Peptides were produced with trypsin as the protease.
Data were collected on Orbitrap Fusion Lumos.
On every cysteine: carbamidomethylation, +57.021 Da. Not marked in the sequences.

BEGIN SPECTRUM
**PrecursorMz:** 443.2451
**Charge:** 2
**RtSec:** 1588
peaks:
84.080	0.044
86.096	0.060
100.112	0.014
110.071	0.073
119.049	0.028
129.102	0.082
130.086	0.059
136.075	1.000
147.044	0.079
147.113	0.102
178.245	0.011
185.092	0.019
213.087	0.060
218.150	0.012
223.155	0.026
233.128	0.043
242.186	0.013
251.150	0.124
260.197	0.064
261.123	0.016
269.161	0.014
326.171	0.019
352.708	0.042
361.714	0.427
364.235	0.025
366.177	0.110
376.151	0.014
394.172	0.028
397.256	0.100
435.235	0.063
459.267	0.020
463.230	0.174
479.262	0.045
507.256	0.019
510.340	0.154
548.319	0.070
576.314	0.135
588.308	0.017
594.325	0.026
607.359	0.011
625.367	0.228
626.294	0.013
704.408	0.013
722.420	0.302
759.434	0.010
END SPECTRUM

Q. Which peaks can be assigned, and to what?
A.
- y_1, 147.113
- y_2, 260.197
- y_3, 397.256
- y_4, 510.340
- y_5, 625.367
- y_6, 722.420
- y_6^2, 361.714
- b_2, 261.123
- b_3, 376.151
- b_5, 626.294
- y_1-H2O, 129.102
- y_1-NH3, 130.086
- y_2-H2O, 242.186
- y_5-H2O, 607.359
- y_6-H2O, 704.408
- y_6-H2O^2, 352.708
- a_2, 233.128
- internal-PD-CO, 185.092
- internal-PD, 213.087
- internal-IH-CO, 223.155
- internal-IH, 251.150
- internal-PDI, 326.171
- internal-IHL, 364.235
- internal-DIH, 366.177
- internal-PDIH, 463.230
- internal-DIHL, 479.262
- internal-PDIHL, 576.314
- immonium K-NH3, 84.080
- immonium L/I, 86.096
- immonium H, 110.071
- immonium Y, 136.075

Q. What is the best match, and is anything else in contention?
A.
1) YPDIHLK, probability 0.99

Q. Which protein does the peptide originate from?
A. histidine kinase (CTI18_04665, A0A2G8IAZ2), residues 177 to 183 (other genes whose proteins hold it: 3).